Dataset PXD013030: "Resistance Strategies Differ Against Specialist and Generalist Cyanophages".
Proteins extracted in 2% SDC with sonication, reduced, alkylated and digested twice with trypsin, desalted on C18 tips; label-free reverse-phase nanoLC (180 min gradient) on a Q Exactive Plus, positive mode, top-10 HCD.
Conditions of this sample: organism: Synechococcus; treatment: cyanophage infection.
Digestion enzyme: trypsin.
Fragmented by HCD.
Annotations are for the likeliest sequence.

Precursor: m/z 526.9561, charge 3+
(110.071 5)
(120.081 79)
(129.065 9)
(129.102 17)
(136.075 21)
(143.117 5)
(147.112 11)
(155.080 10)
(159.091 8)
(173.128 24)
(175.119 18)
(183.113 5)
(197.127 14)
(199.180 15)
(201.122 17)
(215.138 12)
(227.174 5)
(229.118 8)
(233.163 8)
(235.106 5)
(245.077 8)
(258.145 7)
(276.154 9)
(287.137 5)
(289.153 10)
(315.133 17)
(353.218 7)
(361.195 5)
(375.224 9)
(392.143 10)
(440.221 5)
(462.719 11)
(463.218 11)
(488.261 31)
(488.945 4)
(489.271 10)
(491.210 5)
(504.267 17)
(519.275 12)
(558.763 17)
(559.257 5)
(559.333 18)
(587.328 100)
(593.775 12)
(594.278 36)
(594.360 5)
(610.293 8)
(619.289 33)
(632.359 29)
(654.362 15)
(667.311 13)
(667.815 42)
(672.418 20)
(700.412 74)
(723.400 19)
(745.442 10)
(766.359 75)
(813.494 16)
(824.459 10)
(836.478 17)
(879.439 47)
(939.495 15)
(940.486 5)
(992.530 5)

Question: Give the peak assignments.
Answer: 120.081 -> F immonium; 129.102 -> y1-H2O; 136.075 -> Y immonium; 147.112 -> y1; 199.180 -> int. IL-CO; 201.122 -> int. EV-CO; 227.174 -> int. IL; 229.118 -> int. EV; 235.106 -> int. YA; 245.077 -> int. DE; 258.145 -> y2-H2O; 276.154 -> y2; 375.224 -> y3; 392.143 -> int. FDE; 440.221 -> y7(2+); 488.261 -> b4; 489.271 -> int. ILFD; 491.210 -> int. FDEV; 504.267 -> y4; 559.333 -> a5; 587.328 -> b5; 619.289 -> y5; 672.418 -> a6; 700.412 -> b6; 766.359 -> y6; 813.494 -> b7; 879.439 -> y7; 992.530 -> y8

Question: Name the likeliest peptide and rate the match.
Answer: RPYAVILFDEVEK
Certainty: very strong, 99%
Not ruled out: none